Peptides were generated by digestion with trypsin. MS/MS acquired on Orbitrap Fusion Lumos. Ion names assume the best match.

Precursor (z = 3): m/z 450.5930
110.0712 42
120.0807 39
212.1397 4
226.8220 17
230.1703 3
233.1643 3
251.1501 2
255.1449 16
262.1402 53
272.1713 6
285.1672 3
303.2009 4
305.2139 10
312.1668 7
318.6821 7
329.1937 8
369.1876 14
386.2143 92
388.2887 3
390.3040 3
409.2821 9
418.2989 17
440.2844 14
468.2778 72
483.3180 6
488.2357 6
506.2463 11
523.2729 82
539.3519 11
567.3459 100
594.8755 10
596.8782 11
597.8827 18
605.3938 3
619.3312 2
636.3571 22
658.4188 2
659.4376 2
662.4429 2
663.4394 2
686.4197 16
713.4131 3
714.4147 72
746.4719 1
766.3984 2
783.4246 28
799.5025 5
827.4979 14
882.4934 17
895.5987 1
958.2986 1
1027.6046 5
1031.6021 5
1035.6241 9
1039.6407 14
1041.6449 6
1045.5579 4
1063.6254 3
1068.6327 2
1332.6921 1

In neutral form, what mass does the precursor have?
By the relation M = (m/z − 1.00728) × 3, M is 1348.757 Da.

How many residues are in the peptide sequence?
9 amino acid residues.

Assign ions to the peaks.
{"y2 +PR": 272.1713, "y3 +G": 329.1937, "y4 +G": 386.2143, "y5 +H": 523.2729, "y5++": 262.1402, "y6 +I": 636.3571, "y6++": 318.6821, "y7 +F": 783.4246, "y8 +V": 882.4934, "b1 +[+304.2071]-Y": 468.2778, "b2 +V": 567.3459, "b3 +F": 714.4147, "b4 +I": 827.4979, "y2-NH3": 255.1449, "y3-NH3": 312.1668, "y4-NH3": 369.1876, "y5-NH3": 506.2463, "y6-NH3": 619.3312, "y7-NH3": 766.3984, "a1": 440.2844, "a2": 539.3519, "a3": 686.4197, "a4": 799.5025, "IH internal": 251.1501, "immonium H": 110.0712, "immonium F": 120.0807, "cleaved tag": 305.2139}

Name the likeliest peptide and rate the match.
[+304.2071]-YVFIHGGPR
ID confidence: almost certain